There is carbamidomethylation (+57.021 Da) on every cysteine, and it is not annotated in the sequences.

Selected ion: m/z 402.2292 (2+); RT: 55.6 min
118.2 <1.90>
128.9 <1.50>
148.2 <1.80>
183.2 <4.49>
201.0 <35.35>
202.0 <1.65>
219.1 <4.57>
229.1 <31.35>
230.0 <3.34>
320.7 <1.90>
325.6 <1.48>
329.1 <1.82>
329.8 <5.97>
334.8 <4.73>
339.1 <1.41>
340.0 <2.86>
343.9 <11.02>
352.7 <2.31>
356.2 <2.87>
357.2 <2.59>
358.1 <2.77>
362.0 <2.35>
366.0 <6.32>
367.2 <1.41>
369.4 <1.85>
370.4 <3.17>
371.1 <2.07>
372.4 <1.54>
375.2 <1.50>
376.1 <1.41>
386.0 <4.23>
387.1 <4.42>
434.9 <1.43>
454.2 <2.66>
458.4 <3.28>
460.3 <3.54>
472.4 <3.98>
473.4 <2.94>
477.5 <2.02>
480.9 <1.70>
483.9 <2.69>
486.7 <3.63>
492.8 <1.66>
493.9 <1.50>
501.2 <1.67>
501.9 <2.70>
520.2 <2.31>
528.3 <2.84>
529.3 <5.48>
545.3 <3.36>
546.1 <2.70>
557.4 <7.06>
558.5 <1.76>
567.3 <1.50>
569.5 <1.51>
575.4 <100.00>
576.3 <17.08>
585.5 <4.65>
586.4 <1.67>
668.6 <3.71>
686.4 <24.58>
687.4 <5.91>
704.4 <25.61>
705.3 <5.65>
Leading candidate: VEDKLTV
ID confidence: 0.99
Lower-ranked matches: none
Modified residues: none | Elemental formula: C35H62N8O13 | Monoisotopic mass: 802.4436 Da | Matched intensity: 62% | Bonds covered: 6 of 6 | Source protein: Uncharacterized HTH La-type RNA-binding protein C1527.03 (SPAC1527.03, Q9P6K0) | Position in protein: 469-475 | Measured neutral mass: 802.444 Da | Order not fixed by the main ion series: none
Peak identities: 219.1 is y2 | 460.3 is y4 | 575.4 is y5 | 704.4 is y6 | 229.1 is b2 | 472.4 is b4 | 686.4 is b6 | 454.2 is b4-H2O | 201.0 is a2 | 576.3 is y5 iso1 | 705.3 is y6 iso1

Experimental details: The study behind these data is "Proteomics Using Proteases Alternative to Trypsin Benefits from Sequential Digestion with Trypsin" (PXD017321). The sample is from Schizosaccharomyces pombe OY26. Recorded for this sample: strain: oy26; material: whole cell lysate; extract: in-gel digest with GluC. Peptides were produced with Glu-C as the protease. Spectra were acquired by CID fragmentation; the instrument was LTQ Orbitrap Elite. Fragment tolerance: 0.5 m/z.